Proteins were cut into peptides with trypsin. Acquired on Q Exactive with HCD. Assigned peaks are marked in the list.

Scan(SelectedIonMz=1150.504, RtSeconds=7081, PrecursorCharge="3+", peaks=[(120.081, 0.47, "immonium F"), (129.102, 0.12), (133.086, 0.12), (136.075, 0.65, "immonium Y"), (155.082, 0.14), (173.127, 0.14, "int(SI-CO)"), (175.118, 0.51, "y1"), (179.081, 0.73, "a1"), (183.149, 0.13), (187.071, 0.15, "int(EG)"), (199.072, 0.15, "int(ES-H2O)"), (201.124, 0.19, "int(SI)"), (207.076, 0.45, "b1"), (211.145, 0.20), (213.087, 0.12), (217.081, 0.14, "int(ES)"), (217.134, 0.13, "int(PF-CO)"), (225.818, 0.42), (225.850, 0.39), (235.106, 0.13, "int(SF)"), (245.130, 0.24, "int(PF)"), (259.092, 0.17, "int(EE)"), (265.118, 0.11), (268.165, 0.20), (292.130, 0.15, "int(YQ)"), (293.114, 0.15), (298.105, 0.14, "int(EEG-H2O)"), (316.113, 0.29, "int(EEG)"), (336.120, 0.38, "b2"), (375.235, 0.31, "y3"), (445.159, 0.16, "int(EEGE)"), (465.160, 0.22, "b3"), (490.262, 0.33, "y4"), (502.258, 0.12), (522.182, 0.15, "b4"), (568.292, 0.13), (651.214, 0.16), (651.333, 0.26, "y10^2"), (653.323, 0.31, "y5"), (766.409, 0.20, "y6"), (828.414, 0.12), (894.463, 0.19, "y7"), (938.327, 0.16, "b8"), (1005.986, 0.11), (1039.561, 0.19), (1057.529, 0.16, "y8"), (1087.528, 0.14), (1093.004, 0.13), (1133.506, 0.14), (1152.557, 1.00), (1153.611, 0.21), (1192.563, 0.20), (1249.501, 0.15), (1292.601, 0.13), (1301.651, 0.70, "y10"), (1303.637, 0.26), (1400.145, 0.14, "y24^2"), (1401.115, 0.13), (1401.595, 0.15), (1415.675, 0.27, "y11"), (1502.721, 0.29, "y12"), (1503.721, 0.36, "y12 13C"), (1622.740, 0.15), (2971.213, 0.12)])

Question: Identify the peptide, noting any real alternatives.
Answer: [Carbamyl]-YEEGESEAESITSFMDVSNPFYQLYDTVR
Probability correct: 0.90
Also possible: nothing close

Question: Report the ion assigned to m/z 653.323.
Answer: The m/z 653.323 peak is y5, meaning the last 5 residues (YDTVR), charge 1+.

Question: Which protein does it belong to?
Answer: Protein polybromo-1 (PBRM1, Q86U86), residues 366 to 394.

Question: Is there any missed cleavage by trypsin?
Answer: Zero missed sites.

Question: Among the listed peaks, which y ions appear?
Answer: y1, y3, y4, y5, y6, y7, y8, y10, y11, y12 and y24.